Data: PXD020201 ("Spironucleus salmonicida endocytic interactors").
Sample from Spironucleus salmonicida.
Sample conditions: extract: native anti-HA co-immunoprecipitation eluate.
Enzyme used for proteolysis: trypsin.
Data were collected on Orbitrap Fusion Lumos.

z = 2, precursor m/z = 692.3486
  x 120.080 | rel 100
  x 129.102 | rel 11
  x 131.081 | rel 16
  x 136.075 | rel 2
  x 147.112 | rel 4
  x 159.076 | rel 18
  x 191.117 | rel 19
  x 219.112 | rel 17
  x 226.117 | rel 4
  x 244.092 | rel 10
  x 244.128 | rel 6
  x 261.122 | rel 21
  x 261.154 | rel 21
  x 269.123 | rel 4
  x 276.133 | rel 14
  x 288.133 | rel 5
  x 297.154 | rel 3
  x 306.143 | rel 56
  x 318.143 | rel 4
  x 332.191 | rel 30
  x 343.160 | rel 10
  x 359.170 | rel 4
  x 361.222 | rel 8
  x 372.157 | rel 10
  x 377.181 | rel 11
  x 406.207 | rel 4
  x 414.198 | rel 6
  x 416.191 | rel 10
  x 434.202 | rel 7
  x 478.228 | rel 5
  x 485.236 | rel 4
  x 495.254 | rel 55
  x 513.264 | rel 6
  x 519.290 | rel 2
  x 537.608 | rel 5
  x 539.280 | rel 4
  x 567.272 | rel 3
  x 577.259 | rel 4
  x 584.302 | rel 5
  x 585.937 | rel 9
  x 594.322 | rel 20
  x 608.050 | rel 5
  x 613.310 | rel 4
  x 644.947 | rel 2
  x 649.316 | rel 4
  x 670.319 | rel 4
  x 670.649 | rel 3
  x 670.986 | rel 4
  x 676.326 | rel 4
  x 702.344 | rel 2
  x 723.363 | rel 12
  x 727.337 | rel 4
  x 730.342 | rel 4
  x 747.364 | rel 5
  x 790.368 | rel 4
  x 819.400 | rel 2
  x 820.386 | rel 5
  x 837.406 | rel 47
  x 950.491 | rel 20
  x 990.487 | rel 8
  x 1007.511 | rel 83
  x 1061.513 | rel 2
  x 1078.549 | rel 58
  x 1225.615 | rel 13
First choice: SAFAGLNEVYANK
Assignment confidence: very high, 99%
Backbone bonds with an ion: 11 of 12
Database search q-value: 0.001
From protein: Large ribosomal subunit protein uL4 (SS50377_18866, V6LLG6)
Protein positions: 241-253
Organism: Spironucleus salmonicida
Neutral mass: 1382.683 Da
Assigned peaks:
m/z 147.112: y1
m/z 261.154: y2
m/z 332.191: y3
m/z 495.254: y4
m/z 594.322: y5
m/z 723.363: y6
m/z 837.406: y7
m/z 950.491: y8
m/z 1007.511: y9
m/z 1078.549: y10
m/z 1225.615: y11
m/z 613.310: y11^2+
m/z 159.076: b2
m/z 306.143: b3
m/z 377.181: b4
m/z 434.202: b5
m/z 790.368: b8
m/z 129.102: y1-18
m/z 244.128: y2-17
m/z 478.228: y4-17
m/z 819.400: y7-18
m/z 820.386: y7-17
m/z 990.487: y9-17
m/z 1061.513: y10-17
m/z 288.133: b3-18
m/z 359.170: b4-18
m/z 416.191: b5-18
m/z 131.081: a2
m/z 406.207: a5
m/z 191.117: AF-28 internal
m/z 219.112: AF internal
m/z 244.092: NE internal
m/z 276.133: FAG internal
m/z 343.160: NEV internal
m/z 414.198: GLNE internal
m/z 120.080: F immonium
m/z 136.075: Y immonium